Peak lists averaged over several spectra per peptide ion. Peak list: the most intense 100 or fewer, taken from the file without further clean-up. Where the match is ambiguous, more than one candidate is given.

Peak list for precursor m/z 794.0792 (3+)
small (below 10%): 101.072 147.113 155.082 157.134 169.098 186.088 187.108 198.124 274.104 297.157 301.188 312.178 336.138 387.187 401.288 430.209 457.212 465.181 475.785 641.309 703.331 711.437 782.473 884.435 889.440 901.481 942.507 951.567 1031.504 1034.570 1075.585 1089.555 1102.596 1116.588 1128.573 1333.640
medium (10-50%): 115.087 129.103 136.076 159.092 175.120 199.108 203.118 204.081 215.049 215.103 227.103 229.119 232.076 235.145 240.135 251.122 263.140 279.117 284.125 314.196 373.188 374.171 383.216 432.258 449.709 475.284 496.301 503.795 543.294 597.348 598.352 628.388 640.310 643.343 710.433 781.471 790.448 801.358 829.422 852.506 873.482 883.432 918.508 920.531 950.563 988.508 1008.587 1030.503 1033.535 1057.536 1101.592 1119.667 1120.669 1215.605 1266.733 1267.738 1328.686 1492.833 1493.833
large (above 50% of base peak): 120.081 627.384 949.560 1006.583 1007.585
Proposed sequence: AC(+57.02)PQFGLNPEFIGPAAITLAHR [near certain, 99%]
Molecular formula: C108H166N30O29S
Theoretical neutral mass: 2379.2158 Da
From protein: Fumarate reductase iron-sulfur subunit (frdB, P0AC47)
Protein's organism: Escherichia coli
Order taken from the database: A1-C2, P3-N8, P9-E10
Ion assignments: imm. Q 101.07, imm. F 120.08, y1+ 175.12, a2+ 204.08, b2+ 232.08, internal-PAA 240.14, internal-GPAA 297.16, y2+ 312.18, internal-PQF 373.19, internal-PEF 374.17, y3+ 383.22, internal-PQFG 430.21, y9++ 475.28, y9++ 13C 475.79, y4+ 496.30, y10++ 503.80, internal-PQFGL 543.29, y5+ 597.35, y5+ 13C 598.35, y6+ 710.43, y6+ 13C 711.44, y7+ 781.47, y7+ 13C 782.47, y8+ 852.51, y9+ 949.56, y9+ 13C 950.56, y9+ 13C2 951.57, y10+ 1006.58, y10+ 13C 1007.59, y10+ 13C2 1008.59, y11+ 1119.67, y11+ 13C 1120.67, y12+ 1266.73, y12+ 13C 1267.74, y14+ 1492.83, y14+ 13C 1493.83

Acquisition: This sample is of Escherichia coli origin. Precursor fragmentation: HCD.